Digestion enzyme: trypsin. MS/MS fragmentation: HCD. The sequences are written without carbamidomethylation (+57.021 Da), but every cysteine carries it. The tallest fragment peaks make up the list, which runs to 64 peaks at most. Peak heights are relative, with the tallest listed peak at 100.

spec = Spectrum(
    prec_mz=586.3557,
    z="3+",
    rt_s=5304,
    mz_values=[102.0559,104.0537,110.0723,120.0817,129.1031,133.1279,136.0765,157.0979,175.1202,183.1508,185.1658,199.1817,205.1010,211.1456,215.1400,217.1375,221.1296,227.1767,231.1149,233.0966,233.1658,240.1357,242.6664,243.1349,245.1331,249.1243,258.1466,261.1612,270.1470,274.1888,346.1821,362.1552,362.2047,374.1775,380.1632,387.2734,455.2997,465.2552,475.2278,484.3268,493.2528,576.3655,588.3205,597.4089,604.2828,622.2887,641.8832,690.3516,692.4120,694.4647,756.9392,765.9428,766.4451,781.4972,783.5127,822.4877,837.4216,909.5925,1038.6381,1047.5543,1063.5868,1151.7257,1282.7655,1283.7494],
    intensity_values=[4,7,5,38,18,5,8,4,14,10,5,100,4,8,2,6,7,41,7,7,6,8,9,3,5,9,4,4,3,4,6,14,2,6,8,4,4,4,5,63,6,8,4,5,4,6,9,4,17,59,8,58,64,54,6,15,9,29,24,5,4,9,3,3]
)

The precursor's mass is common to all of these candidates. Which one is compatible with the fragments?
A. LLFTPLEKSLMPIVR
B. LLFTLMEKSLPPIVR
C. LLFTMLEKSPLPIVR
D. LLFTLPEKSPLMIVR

It's C: LLFTMLEKSPLPIVR.

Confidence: secure
Assigned peaks: y1 175.1202, y2 274.1888, y3 387.2734, y4 484.3268, y4++ 242.6664, y5 597.4089, y6 694.4647, y7 781.4972, y8 909.5925, y8++ 455.2997, y9 1038.6381, y10 1151.7257, y10++ 576.3655, y11 1282.7655, y11++ 641.8832, y12++ 692.4120, y13++ 765.9428, y14++ 822.4877, b2 227.1767, b9 1063.5868, y13-H2O++ 756.9392, b5-H2O 588.3205, a2 199.1817, int PL-CO 183.1508, int TM-CO 205.1010, int PL 211.1456, int LE-CO 215.1400, int ML-CO 217.1375, int FT-CO 221.1296, int FT-H2O 231.1149, int TM 233.0966, int LF-CO 233.1658, int EK-H2O 240.1357, int LE 243.1349, int ML 245.1331, int FT 249.1243, int EK 258.1466, int LF 261.1612, int TML 346.1821, int FTM-H2O 362.1552, int MLE 374.1775, int FTM 380.1632, int TMLE 475.2278, int LFTM 493.2528, imm(E) 102.0559, imm(M) 104.0537, imm(F) 120.0817, y13++ isotope 766.4451